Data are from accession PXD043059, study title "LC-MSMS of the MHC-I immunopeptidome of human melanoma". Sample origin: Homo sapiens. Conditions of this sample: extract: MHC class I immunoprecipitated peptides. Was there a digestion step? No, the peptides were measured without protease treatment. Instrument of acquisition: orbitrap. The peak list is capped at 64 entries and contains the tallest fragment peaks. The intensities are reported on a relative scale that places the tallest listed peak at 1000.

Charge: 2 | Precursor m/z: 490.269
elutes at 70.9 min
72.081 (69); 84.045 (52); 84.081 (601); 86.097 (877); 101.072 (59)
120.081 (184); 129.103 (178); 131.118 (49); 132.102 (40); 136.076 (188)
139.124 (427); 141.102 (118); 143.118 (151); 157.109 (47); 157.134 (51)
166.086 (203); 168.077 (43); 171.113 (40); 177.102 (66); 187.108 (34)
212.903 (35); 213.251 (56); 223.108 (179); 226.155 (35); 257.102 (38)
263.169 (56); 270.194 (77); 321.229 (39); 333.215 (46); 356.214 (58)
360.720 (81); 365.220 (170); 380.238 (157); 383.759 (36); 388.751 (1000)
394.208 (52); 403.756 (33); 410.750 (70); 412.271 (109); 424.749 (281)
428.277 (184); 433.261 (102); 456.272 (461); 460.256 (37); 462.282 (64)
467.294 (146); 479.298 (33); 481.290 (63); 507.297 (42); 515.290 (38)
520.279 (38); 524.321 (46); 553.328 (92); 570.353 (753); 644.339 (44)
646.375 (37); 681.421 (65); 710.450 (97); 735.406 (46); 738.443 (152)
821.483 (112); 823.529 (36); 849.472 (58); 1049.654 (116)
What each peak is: imm. K-NH3 at 84.081 | imm. L/I at 86.097 | imm. F at 120.081 | y(1) at 166.086 | y(2) at 223.108 | b(4) at 460.256 | y(5) at 520.279 | b(6) at 644.339 | y(7) at 735.406
Ranking:
#1 PFKSPSIGF (0.98)
Mods: none
Chemical formula: C48H70N10O12
Bonds covered: 5 of 8
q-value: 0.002
Protein: Ubiquitin-conjugating enzyme E2 H (UBE2H, P62256)
Position in protein: 62-70
Precursor neutral mass: 978.523 Da